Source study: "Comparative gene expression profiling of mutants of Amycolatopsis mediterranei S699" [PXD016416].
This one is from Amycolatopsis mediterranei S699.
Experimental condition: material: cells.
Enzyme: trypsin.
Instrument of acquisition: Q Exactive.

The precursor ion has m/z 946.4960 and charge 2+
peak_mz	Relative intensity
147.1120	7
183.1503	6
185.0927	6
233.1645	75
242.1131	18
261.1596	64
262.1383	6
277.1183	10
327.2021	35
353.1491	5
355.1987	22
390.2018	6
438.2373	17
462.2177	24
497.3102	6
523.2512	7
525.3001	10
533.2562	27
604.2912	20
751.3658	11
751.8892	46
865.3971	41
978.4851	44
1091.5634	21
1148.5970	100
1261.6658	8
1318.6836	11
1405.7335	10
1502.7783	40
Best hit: LFEPSGIGLLNFAAAEDK
Estimated probability: 0.99
Mods: none
Elemental formula: C87H134N20O27
Calculated mass: 1890.9727 Da
Explained intensity: 89%
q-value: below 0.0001
Protein match: Glycine/betaine ABC transporter periplasmic protein (RAM_02250, A0A9R0NQU1)
Location: 124-141
Species: Amycolatopsis mediterranei
Peak assignments:
mz,ion
147.11,y_1 +K
262.14,y_2 +D
462.22,y_4 +AE
533.26,y_5 +A
604.29,y_6 +A
751.37,y_7 +F
865.40,y_8 +N
978.49,y_9 +L
1091.56,y_10 +L
1148.60,y_11 +G
1261.67,y_12 +I
1318.68,y_13 +G
1405.73,y_14 +S
1502.78,y_15 +P
751.89,y_15²⁺
261.16,b_2 +LF
390.20,b_3 +E
233.16,a_2
185.09,int(PS)
242.11,int(PSG)
277.12,int(FE)
355.20,int(PSGI)
525.30,int(PSGIGL)